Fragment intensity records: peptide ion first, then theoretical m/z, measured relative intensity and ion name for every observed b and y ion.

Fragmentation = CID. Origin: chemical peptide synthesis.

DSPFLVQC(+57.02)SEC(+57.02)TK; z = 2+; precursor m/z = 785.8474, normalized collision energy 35
(408.191, 5) y(3)
(447.187, 5) b(4)
(537.234, 7) y(4)
(560.271, 16) b(5)
(624.266, 9) y(5)
(659.340, 27) b(6)
(684.818, 100) y(11)++
(728.334, 2) y(12)++
(912.355, 55) y(7)
(947.429, 6) b(8)
(1011.423, 34) y(8)
(1034.461, 4) b(9)
(1124.507, 12) y(9)
(1163.504, 5) b(10)
(1271.576, 2) y(10)
(1323.534, 3) b(11)
(1424.582, 4) b(12)

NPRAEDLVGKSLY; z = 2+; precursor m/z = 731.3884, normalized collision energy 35
(295.165, 1) y(2)
(368.204, 4) b(3)
(382.197, 1) y(3)
(398.701, 1) b(7)++
(439.241, 2) b(4)
(510.292, 4) y(4)
(540.793, 6) b(10)++
(567.314, 26) y(5)
(568.284, 13) b(5)
(584.309, 31) b(11)++
(625.841, 6) y(11)++
(640.852, 45) b(12)++
(666.382, 8) y(6)
(674.367, 5) y(12)++
(683.311, 36) b(6)
(779.466, 19) y(7)
(796.395, 24) b(7)
(894.493, 7) y(8)
(895.463, 100) b(8)
(952.485, 29) b(9)
(1080.580, 23) b(10)
(1094.573, 2) y(10)
(1167.612, 2) b(11)

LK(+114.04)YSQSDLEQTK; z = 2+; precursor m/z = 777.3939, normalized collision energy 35
(248.160, 2) y(2)
(356.229, 18) b(2)
(376.219, 5) y(3)
(505.262, 6) y(4)
(519.293, 23) b(3)
(606.325, 4) b(4)
(618.346, 16) y(5)
(704.341, 2) b(11)++
(720.852, 26) y(11)++
(733.373, 9) y(6)
(734.383, 13) b(5)
(820.405, 23) y(7)
(821.415, 8) b(6)
(936.442, 9) b(7)
(948.463, 9) y(8)
(1035.495, 42) y(9)
(1049.526, 7) b(8)
(1178.569, 8) b(9)
(1198.559, 100) y(10)
(1306.627, 6) b(10)
(1407.675, 3) b(11)

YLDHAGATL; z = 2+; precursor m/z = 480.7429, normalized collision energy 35
(233.150, 38) y(2)
(277.155, 24) b(2)
(304.187, 3) y(3)
(342.669, 1) y(7)++
(392.182, 9) b(3)
(399.211, 2) y(8)++
(415.196, 67) b(8)++
(432.245, 6) y(5)
(529.241, 8) b(4)
(569.304, 5) y(6)
(600.278, 10) b(5)
(657.299, 9) b(6)
(684.331, 86) y(7)
(728.336, 78) b(7)
(797.415, 7) y(8)
(829.384, 100) b(8)

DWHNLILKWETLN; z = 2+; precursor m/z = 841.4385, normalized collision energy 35
(246.145, 1) y(2)
(347.193, 6) y(3)
(439.172, 15) b(3)
(476.235, 3) y(4)
(553.215, 18) b(4)
(603.825, 4) b(9)++
(622.356, 1) y(10)++
(662.314, 20) y(5)
(666.299, 52) b(5)
(668.346, 19) b(10)++
(690.885, 58) y(11)++
(718.870, 45) b(11)++
(775.412, 85) b(12)++
(779.383, 92) b(6)
(783.925, 49) y(12)++
(790.409, 50) y(6)
(892.468, 100) b(7)
(903.493, 53) y(7)
(1016.578, 44) y(8)
(1020.562, 25) b(8)
(1129.662, 16) y(9)
(1206.642, 12) b(9)
(1243.704, 22) y(10)
(1335.684, 27) b(10)
(1380.763, 2) y(11)
(1436.732, 7) b(11)
(1549.816, 2) b(12)

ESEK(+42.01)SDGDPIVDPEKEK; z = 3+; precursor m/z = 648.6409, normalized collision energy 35
(315.676, 2) y(5)++
(373.190, 3) y(6)++
(527.793, 7) y(9)++
(533.293, 8) y(4)
(585.306, 7) y(10)++
(613.817, 11) y(11)++
(630.346, 16) y(5)
(671.330, 26) y(12)++
(706.315, 2) b(13)++
(714.846, 100) y(13)++
(799.899, 5) y(14)++
(864.420, 4) y(15)++
(890.337, 2) b(8)

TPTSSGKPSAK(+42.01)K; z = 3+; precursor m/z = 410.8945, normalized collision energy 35
(147.113, 3) y(1)
(199.108, 31) b(2)
(238.147, 1) y(4)++
(286.674, 45) y(5)++
(300.155, 12) b(3)
(317.218, 3) y(2)
(330.172, 4) b(7)++
(350.721, 5) y(6)++
(379.232, 11) y(7)++
(387.187, 9) b(4)
(388.255, 7) y(3)
(422.748, 37) y(8)++
(457.733, 2) b(10)++
(466.264, 60) y(9)++
(474.219, 5) b(5)
(475.287, 8) y(4)
(516.788, 100) y(10)++
(531.241, 7) b(6)
(542.785, 4) b(11)++
(565.314, 34) y(11)++
(572.340, 25) y(5)
(659.336, 14) b(7)

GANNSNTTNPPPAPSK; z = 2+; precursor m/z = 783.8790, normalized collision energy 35
(331.198, 18) y(3)
(444.184, 2) b(5)
(499.287, 3) y(5)
(558.227, 1) b(6)
(596.340, 11) y(6)
(659.274, 1) b(7)
(662.828, 2) y(13)++
(693.393, 100) y(7)
(719.850, 6) y(14)++
(760.322, 2) b(8)
(807.436, 11) y(8)
(874.365, 22) b(9)
(908.484, 6) y(9)
(971.418, 3) b(10)
(1009.531, 8) y(10)
(1068.470, 1) b(11)
(1123.574, 7) y(11)
(1210.606, 5) y(12)
(1236.560, 23) b(13)
(1324.649, 1) y(13)
(1420.645, 2) b(15)

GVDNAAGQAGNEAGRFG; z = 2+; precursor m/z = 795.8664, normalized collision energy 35
(272.124, 3) b(3)
(379.209, 11) y(3)
(386.167, 4) b(4)
(404.191, 3) y(8)++
(436.230, 44) y(4)
(439.709, 15) y(9)++
(457.204, 15) b(5)
(503.739, 3) y(10)++
(507.267, 45) y(5)
(528.241, 12) b(6)
(532.249, 3) y(11)++
(567.768, 16) y(12)++
(585.263, 9) b(7)
(603.286, 5) y(13)++
(636.310, 25) y(6)
(660.308, 13) y(14)++
(684.816, 98) b(15)++
(713.321, 19) b(8)
(717.821, 16) y(15)++
(750.353, 43) y(7)
(758.350, 100) b(16)++
(767.356, 35) y(16)++
(784.358, 15) b(9)
(807.374, 70) y(8)
(841.380, 10) b(10)
(878.411, 78) y(9)
(955.423, 10) b(11)
(1006.470, 23) y(10)
(1063.492, 88) y(11)
(1084.465, 19) b(12)
(1134.529, 46) y(12)
(1155.503, 18) b(13)
(1205.566, 11) y(13)
(1212.524, 8) b(14)
(1319.609, 2) y(14)
(1368.625, 2) b(15)
(1434.636, 2) y(15)

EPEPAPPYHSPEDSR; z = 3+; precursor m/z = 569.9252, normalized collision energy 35
(227.103, 2) b(2)
(262.151, 3) y(2)
(414.186, 2) y(7)++
(506.221, 28) y(4)
(544.244, 9) y(9)++
(592.770, 100) y(10)++
(603.273, 2) y(5)
(628.289, 4) y(11)++
(676.815, 24) y(12)++
(723.812, 3) b(13)++
(741.336, 3) y(13)++

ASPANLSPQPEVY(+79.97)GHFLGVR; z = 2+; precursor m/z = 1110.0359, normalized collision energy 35
(331.209, 2) y(3)
(441.209, 1) b(5)
(444.293, 6) y(4)
(554.293, 4) b(6)
(591.361, 6) y(5)
(641.325, 9) b(7)
(677.321, 3) y(11)++
(728.420, 4) y(6)
(738.378, 2) b(8)
(741.350, 1) y(12)++
(785.442, 11) y(7)
(789.877, 17) y(13)++
(833.393, 14) y(14)++
(866.437, 10) b(9)
(889.935, 5) y(15)++
(944.935, 3) b(17)++
(946.956, 10) y(16)++
(963.489, 3) b(10)
(973.446, 4) b(18)++
(982.475, 4) y(17)++
(1022.980, 4) b(19)++
(1028.471, 24) y(8)
(1031.001, 87) y(18)++
(1074.517, 4) y(19)++
(1092.532, 36) b(11)
(1127.540, 8) y(9)
(1191.600, 3) b(12)
(1256.582, 2) y(10)
(1353.635, 79) y(11)
(1434.630, 3) b(13)
(1481.694, 5) y(12)
(1491.652, 2) b(14)
(1578.746, 100) y(13)
(1628.710, 7) b(15)
(1665.778, 35) y(14)
(1775.779, 2) b(16)
(1778.863, 4) y(15)
(1888.863, 5) b(17)
(1945.884, 1) b(18)

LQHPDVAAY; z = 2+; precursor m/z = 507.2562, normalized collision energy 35
(182.081, 56) y(1)
(242.150, 3) b(2)
(253.118, 50) y(2)
(324.155, 9) y(3)
(379.209, 18) b(3)
(381.201, 7) b(7)++
(416.719, 73) b(8)++
(423.224, 3) y(4)
(476.262, 4) b(4)
(591.289, 9) b(5)
(635.304, 18) y(6)
(690.357, 33) b(6)
(761.394, 100) b(7)
(772.362, 5) y(7)
(832.431, 88) b(8)